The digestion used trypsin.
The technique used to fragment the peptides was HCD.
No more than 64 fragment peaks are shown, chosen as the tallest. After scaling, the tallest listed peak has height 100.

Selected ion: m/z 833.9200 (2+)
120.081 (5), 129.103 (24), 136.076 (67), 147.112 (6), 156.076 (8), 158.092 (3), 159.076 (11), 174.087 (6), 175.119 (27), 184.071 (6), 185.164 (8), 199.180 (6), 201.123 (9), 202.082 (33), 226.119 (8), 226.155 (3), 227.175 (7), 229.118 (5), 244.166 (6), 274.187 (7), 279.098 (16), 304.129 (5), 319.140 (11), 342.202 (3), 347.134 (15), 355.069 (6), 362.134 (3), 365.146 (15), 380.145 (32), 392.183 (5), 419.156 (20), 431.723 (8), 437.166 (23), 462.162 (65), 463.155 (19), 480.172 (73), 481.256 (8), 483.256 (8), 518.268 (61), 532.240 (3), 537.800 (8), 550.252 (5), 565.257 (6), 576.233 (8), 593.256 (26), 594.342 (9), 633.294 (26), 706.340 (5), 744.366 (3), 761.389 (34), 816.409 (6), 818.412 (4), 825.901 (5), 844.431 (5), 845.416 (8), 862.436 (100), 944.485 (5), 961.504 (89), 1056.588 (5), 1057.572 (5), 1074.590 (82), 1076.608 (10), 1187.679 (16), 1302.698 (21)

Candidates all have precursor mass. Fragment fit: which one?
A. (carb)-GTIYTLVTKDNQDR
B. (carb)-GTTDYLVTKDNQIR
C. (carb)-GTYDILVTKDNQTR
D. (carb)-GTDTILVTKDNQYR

It's C: (carb)-GTYDILVTKDNQTR. The matched b and y ions number 3 for A, 2 for B, 18 for C and 3 for D.

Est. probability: 99%
Fragment matches: 136.076 = imm. Y, 158.092 = y1-NH3, 174.087 = a2, 175.119 = y1, 184.071 = b2-H2O, 199.180 = internal IL-CO, 201.123 = internal VT, 202.082 = b2, 227.175 = internal IL, 229.118 = internal DI, 279.098 = internal YD, 342.202 = internal DIL, 347.134 = b3-H2O, 362.134 = internal TYD-H2O, 365.146 = b3, 380.145 = internal TYD, 392.183 = internal YDI, 431.723 = y7^2, 462.162 = b4-H2O, 480.172 = b4, 481.256 = y8^2, 518.268 = y4, 537.800 = y9^2, 565.257 = a5, 593.256 = b5, 594.342 = y10^2, 633.294 = y5, 706.340 = b6, 744.366 = y6-NH3, 761.389 = y6, 844.431 = y7-H2O, 845.416 = y7-NH3, 862.436 = y7, 944.485 = y8-NH3, 961.504 = y8, 1056.588 = y9-H2O, 1057.572 = y9-NH3, 1074.590 = y9, 1187.679 = y10, 1302.698 = y11